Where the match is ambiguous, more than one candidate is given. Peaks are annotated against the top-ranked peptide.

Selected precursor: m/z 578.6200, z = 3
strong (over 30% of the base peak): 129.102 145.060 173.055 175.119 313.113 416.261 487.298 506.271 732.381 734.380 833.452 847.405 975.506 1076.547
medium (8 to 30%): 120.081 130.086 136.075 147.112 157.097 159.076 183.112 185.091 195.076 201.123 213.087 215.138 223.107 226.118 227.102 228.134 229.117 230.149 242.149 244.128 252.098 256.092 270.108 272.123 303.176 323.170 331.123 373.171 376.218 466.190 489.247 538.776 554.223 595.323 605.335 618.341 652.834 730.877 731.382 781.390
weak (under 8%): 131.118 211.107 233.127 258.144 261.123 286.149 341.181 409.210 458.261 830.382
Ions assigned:
* 129.10 = internal GV-CO
* 145.06 = a1
* 157.10 = internal GV
* 159.08 = internal TG
* 173.06 = b1
* 175.12 = y1
* 201.12 = internal DL-CO
* 215.14 = internal LT
* 229.12 = internal DL
* 230.15 = internal TK
* 242.15 = internal LQ
* 244.13 = internal KD
* 256.09 = b2-H2O
* 258.14 = internal TGV
* 272.12 = internal GVD
* 286.15 = y2-NH3
* 303.18 = y2
* 313.11 = b3-H2O
* 331.12 = b3
* 373.17 = internal TGVD
* 416.26 = y3
* 458.26 = internal DLTK
* 487.30 = y4
* 538.78 = y9^2
* 595.32 = y10^2
* 618.34 = y5
* 652.83 = y11^2
* 730.88 = y13^2
* 731.38 = y13^2 M+1
* 732.38 = y6
* 781.39 = y14^2
* 830.38 = y7-NH3
* 847.41 = y7
* 975.51 = y8
* 1076.55 = y9
Interpretation: [+43.0058]-ETGVDLTKDNMALQR
Certainty: 99%
Other contenders: none
Modifications: carbamylation on the N-terminus
Formula: C70H120N22O27S
Calculated monoisotopic mass: 1732.8414 Da
Mass error: -1.9 ppm
Matched intensity: 65%
Backbone bonds with an ion: 14 of 14
Source protein: Stress-70 protein, mitochondrial (HSPA9, P38646)
Location: 293-307
Order taken from the database: none

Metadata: Species of origin: Homo sapiens. Sample conditions: material: cultured cells; fraction: HILIC fraction 12. Digestion protease: trypsin. MS2 fragmentation method: HCD.